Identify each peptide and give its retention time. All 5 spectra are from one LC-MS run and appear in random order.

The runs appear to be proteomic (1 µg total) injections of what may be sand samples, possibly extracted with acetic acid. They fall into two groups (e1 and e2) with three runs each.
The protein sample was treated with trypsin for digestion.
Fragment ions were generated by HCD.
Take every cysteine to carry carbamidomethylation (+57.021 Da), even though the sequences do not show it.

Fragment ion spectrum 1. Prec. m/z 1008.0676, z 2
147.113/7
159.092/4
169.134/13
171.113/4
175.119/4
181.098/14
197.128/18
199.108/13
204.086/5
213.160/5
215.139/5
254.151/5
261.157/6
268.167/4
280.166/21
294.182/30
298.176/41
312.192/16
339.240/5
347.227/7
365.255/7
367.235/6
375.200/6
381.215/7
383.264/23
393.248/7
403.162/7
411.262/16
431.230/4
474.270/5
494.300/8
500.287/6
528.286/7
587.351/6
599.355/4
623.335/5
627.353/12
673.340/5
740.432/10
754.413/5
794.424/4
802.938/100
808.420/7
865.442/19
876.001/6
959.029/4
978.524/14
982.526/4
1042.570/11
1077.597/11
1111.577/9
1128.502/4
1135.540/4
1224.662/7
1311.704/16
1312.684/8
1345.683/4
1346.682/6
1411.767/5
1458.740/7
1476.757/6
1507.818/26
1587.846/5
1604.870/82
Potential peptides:
1. VPTLPPVSFVIGGQEFSLK [0.99]
Explained peaks:
m/z 802.938: y15 2+
m/z 1604.870: y15
m/z 298.176: b3
m/z 294.182: int(PPV)
m/z 1507.818: y14
m/z 383.264: a4
m/z 280.166: b3-H2O
m/z 865.442: y8
m/z 197.128: b2
m/z 1311.704: y12
m/z 312.192: int(PTL)
m/z 411.262: b4
m/z 978.524: y9
m/z 181.098: int(PT-H2O)
m/z 199.108: int(PT)
m/z 169.134: a2
m/z 627.353: int(PPVSFV)
m/z 1077.597: y10
m/z 494.300: y4
m/z 528.286: int(PPVSF)
m/z 393.248: b4-H2O
m/z 1224.662: y11
m/z 381.215: int(PPVS)
m/z 147.113: y1
m/z 347.227: y3
m/z 808.420: y7
m/z 587.351: b6-H2O
m/z 213.160: int(VI)
m/z 754.413: y14 2+
m/z 215.139: int(TL)
m/z 623.335: y5
m/z 1587.846: y15-NH3
m/z 171.113: int(IG)
m/z 794.424: y15-NH3 2+
m/z 431.230: int(PVSF)
Retention time: 80.8 min

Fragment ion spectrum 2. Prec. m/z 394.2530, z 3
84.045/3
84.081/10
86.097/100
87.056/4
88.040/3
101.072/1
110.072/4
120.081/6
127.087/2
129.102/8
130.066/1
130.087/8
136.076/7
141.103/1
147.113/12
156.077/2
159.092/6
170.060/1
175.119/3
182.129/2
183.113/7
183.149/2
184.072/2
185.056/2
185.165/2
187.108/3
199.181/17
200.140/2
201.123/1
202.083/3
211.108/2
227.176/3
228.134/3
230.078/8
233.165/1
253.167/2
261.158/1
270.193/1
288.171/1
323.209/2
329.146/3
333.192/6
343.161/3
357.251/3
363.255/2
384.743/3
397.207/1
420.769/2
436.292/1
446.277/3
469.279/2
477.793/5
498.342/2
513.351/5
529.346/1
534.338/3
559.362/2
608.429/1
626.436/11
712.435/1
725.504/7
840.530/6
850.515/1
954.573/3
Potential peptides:
1. LLNDVIRPLK [0.99]
Explained peaks:
m/z 86.097: imm L/I
m/z 199.181: a2
m/z 147.113: y1
m/z 626.436: y5
m/z 84.081: imm K-NH3
m/z 230.078: int(ND)
m/z 130.087: y1-NH3
m/z 129.102: y1-H2O
m/z 725.504: y6
m/z 840.530: y7
m/z 477.793: y8 2+
m/z 513.351: y4
m/z 87.056: imm N
m/z 954.573: y8
m/z 202.083: int(ND-CO)
m/z 228.134: int(LN)
m/z 534.338: y9 2+
m/z 357.251: y3
m/z 88.040: imm D
m/z 227.176: b2
m/z 343.161: int(LND)
m/z 329.146: int(NDV)
m/z 363.255: y6 2+
m/z 420.769: y7 2+
m/z 323.209: b3-H2O
m/z 200.140: int(LN-CO)
m/z 469.279: y8-NH3 2+
m/z 270.193: int(IR)
Retention time: 40.5 min

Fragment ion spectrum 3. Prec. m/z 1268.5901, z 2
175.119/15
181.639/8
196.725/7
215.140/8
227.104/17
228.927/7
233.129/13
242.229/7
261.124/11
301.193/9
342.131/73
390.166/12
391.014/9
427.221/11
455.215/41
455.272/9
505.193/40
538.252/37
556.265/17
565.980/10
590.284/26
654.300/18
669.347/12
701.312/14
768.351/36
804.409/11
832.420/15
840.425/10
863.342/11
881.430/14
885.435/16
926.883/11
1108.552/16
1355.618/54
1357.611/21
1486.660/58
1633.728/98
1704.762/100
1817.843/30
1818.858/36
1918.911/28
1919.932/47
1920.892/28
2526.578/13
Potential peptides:
1. YPEDLTLAFMSCNLINGMYQR [0.99]
Explained peaks:
m/z 1704.762: y14
m/z 1633.728: y13
m/z 342.131: int(PED)
m/z 1486.660: y12
m/z 1355.618: y11
m/z 455.215: int(PEDL)
m/z 505.193: b4
m/z 1818.858: y15 isotope
m/z 768.351: y6
m/z 1817.843: y15
m/z 1918.911: y16
m/z 654.300: y5
m/z 556.265: int(PEDLT)
m/z 227.104: int(PE)
m/z 1108.552: y9
m/z 885.435: b8-H2O
m/z 175.119: y1
m/z 701.312: b6-H2O
m/z 881.430: y7
m/z 233.129: a2
m/z 390.166: b3
m/z 669.347: int(PEDLTL)
m/z 261.124: b2
m/z 215.140: int(LT)
Retention time: 87.5 min

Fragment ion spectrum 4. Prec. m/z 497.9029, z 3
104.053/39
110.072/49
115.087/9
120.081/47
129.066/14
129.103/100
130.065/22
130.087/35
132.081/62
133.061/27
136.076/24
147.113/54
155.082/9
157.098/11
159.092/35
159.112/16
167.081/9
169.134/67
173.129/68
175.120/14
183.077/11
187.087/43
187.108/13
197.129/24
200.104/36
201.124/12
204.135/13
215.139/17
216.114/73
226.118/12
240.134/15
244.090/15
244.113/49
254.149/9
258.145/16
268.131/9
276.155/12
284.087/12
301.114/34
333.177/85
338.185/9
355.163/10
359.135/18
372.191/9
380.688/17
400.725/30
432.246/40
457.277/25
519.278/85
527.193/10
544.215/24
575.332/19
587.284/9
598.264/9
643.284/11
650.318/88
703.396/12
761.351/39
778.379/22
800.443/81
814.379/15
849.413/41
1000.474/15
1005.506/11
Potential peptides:
1. GWDQGVAQMSVGEK [0.99]
Explained peaks:
m/z 129.103: y1-H2O
m/z 650.318: y6
m/z 519.278: y5
m/z 333.177: y3
m/z 216.114: a2
m/z 147.113: y1
m/z 849.413: y8
m/z 432.246: y4
m/z 761.351: y7-NH3
m/z 104.053: imm M
m/z 200.104: int(AQ)
m/z 130.087: y1-NH3
m/z 159.092: imm W
m/z 301.114: int(DQG)
m/z 544.215: b5
m/z 778.379: y7
m/z 359.135: b3
m/z 380.688: y7-H2O 2+
m/z 159.112: int(SV-CO)
m/z 258.145: y2-H2O
m/z 187.108: int(SV)
m/z 276.155: y2
m/z 157.098: int(GV)
m/z 1005.506: y10
m/z 643.284: b6
m/z 527.193: b5-NH3
Retention time: 40.9 min

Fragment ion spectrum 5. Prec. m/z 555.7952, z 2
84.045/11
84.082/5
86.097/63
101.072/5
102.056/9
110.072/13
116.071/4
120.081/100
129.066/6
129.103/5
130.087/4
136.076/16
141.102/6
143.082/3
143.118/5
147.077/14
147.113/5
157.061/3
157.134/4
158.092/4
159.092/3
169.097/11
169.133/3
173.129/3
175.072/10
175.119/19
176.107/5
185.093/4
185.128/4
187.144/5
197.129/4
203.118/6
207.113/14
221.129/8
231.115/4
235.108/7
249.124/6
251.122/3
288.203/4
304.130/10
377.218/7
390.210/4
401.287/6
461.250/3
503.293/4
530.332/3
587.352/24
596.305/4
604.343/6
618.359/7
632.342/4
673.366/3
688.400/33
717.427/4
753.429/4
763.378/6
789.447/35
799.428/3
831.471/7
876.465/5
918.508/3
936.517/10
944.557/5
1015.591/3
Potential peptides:
1. SSFTTGELLR [0.99]
Explained peaks:
m/z 120.081: imm F
m/z 86.097: imm L/I
m/z 789.447: y7
m/z 688.400: y6
m/z 587.352: y5
m/z 175.119: y1
m/z 147.077: a2
m/z 207.113: int(SF-CO)
m/z 84.045: imm E-H2O
m/z 175.072: b2
m/z 936.517: y8
m/z 304.130: b3-H2O
m/z 102.056: imm E
m/z 221.129: int(FT-CO)
m/z 235.108: int(SF)
m/z 249.124: int(FT)
m/z 401.287: y3
m/z 158.092: y1-NH3
m/z 231.115: int(FT-H2O)
m/z 288.203: y2
m/z 530.332: y4
m/z 157.061: b2-H2O
m/z 918.508: y8-H2O
Retention time: 39.4 min